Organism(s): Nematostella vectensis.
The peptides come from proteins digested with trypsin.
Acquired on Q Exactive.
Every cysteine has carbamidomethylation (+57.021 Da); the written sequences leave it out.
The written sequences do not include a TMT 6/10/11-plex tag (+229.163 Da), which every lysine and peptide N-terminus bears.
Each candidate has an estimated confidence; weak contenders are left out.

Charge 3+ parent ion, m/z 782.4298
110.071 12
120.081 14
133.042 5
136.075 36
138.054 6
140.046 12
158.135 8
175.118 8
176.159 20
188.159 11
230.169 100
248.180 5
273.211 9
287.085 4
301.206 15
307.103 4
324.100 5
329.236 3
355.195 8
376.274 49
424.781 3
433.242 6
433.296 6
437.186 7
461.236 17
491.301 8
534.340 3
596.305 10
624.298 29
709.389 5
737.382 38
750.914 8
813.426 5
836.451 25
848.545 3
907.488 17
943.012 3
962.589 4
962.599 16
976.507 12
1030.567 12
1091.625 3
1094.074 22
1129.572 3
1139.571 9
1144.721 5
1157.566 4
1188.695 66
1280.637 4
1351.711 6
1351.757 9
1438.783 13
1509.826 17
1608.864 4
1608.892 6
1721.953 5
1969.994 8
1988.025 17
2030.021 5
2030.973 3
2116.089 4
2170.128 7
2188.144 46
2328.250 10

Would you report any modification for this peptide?
No, nothing to report.

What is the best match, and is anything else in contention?
ACYIVASYPENKDK
Conf.: 99%
Competing matches: none

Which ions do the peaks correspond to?
y1 +K = 376.274 | y2 +D = 491.301 | y3 2+ +K = 424.781 | y4 +N = 962.599 | y6 +PE = 1188.695 | y7 +Y = 1351.757 | y8 +S = 1438.783 | y9 +A = 1509.826 | y10 +V = 1608.892 | b1 +A = 301.206 | b2 +C = 461.236 | b3 +Y = 624.298 | b4 +I = 737.382 | b5 +V = 836.451 | b6 +A = 907.488 | b13 = 1969.994 | b7-H2O = 976.507 | b8-H2O = 1139.571 | a1 = 273.211 | a2 = 433.242 | a3 = 596.305 | a4 = 709.389 | internal CY = 324.100 | internal CYI = 437.186 | internal PENKD = 813.426 | immonium C(cam) = 133.042 | immonium Y = 136.075 | tag ion = 230.169

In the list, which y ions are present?
y1, y2, y3, y4, y6, y7, y8, y9 and y10.

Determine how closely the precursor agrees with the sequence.
The theoretical m/z is 782.4308, which gives an error of -1.3 ppm.

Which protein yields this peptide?
Protein-tyrosine-phosphatase (NEMVEDRAFT_v1g246683, A7SQ18), residues 93 to 106.

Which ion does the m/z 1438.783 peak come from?
Assignment for m/z 1438.783: y8, i.e. the last 8 residues (SYPENKDK), charge 1+.